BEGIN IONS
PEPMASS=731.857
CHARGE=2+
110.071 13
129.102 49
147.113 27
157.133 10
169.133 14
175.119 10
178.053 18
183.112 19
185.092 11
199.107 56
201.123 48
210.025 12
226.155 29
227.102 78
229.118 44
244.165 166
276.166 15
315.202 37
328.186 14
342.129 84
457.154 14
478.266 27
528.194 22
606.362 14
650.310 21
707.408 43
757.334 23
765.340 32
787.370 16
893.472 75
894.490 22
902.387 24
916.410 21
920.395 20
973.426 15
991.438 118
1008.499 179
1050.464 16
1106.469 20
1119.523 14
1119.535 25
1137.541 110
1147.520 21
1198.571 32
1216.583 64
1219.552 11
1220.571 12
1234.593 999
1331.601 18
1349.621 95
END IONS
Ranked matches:
- IDPEDGETKYAPK, firm
Mods: none
Formula: C64H99N15O24
Calculated mass: 1461.6987 Da
Backbone bonds with an ion: 11 of 12
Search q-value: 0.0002
Observed mass: 1461.699 Da
Fragment annotation:
ion	m/z
y11+	1234.59
y9+	1008.50
y2+	244.17
y10+	1137.54
y12+	1349.62
internal-DPE	342.13
internal-PE	227.10
y8+	893.47
y11-H2O+	1216.58
internal-PE-CO	199.11
y1-H2O+	129.10
a2+	201.12
b2+	229.12
y6+	707.41
y3+	315.20
y2-H2O+	226.16
y1+	147.11
y4+	478.27
y10-H2O+	1119.54
internal-PEDGE	528.19
y12-H2O+	1331.60
y5+	606.36
internal-DPED	457.15
b11+	1219.55

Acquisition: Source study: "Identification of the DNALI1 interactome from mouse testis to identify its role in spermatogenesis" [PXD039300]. The sample comes from Mus musculus. Protease used: trypsin. Multiply charged fragments may be listed at their singly charged m/z, since the data were charge-deconvoluted.